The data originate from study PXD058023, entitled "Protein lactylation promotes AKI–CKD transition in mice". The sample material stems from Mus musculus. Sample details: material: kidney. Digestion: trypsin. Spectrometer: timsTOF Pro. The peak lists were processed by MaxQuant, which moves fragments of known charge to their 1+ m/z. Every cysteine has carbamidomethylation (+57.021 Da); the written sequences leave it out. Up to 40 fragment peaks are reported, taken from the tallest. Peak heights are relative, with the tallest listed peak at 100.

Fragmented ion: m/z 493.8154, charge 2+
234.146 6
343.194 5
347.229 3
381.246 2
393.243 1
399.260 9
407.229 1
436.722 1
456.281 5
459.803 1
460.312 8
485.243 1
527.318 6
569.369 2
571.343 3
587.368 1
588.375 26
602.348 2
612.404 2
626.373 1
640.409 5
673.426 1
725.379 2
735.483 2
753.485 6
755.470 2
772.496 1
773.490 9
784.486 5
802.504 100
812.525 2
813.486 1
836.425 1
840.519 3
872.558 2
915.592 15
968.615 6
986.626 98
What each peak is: 234.146 [y2 +SK] | 347.229 [y3 +L] | 460.312 [y4 +I] | 588.375 [y5 +Q] | 802.504 [y6 +K[hydroxyisobutyryl]] | 915.592 [y7 +L] | 399.260 [b3 +ALK[hydroxyisobutyryl]] | 527.318 [b4 +Q] | 640.409 [b5 +I] | 753.485 [b6 +L] | 840.519 [b7 +S] | 571.343 [y5-17] | 784.486 [y6-18] | 393.243 [y6-17^2+] | 381.246 [b3-18] | 735.483 [b6-18] | 612.404 [a5] | 812.525 [a7] | 986.626 [prec] | 456.281 [int. LK[hydroxyisobutyryl]Q] | 569.369 [int. LK[hydroxyisobutyryl]QI]
Best match: ALK[hydroxyisobutyryl]QILSK, fairly high, 90%
PTMs: hydroxyisobutyrylation on K3
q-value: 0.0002
Protein: Programmed cell death protein 10 (Pdcd10, Q8VE70)
Residues: 109-116
Species: Mus musculus
Precursor neutral mass: 985.616 Da
Order not shown by the fragments: none